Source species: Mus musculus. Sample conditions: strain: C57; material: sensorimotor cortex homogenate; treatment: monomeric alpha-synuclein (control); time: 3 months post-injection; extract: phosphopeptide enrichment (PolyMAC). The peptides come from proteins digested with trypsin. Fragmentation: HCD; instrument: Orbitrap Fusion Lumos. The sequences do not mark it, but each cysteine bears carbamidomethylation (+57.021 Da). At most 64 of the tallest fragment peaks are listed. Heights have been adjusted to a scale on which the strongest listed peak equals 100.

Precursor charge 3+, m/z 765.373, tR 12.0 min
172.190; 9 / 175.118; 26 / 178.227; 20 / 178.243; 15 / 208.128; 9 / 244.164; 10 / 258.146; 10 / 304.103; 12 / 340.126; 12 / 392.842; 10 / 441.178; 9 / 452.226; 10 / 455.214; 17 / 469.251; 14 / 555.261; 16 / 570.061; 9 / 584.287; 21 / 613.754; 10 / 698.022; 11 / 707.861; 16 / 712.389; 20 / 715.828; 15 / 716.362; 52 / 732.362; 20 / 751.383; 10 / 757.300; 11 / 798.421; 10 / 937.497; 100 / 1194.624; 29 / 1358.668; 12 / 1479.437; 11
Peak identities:
175.118  y1 +R
584.287  y5
712.389  y6 +K
937.497  y8 +PQ
469.251  y8^2
1194.624  y11 +GSL
798.421  y14^2 +THY
340.126  b3 +DSH
441.178  b4 +T
613.754  b11-17^2
258.146  int GSL
Sequence: DSHTRTTHYGSLPQKSQHGR as its M+1 isotope 0.90
Elemental formula: C95H149N35O32 | Theoretical neutral mass: 2292.1108 Da | Matched intensity: 47% | Backbone bonds with an ion: 8 of 19 | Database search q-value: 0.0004 | Species: Mus musculus | Precursor neutral mass: 2293.097 Da (M+1 peak)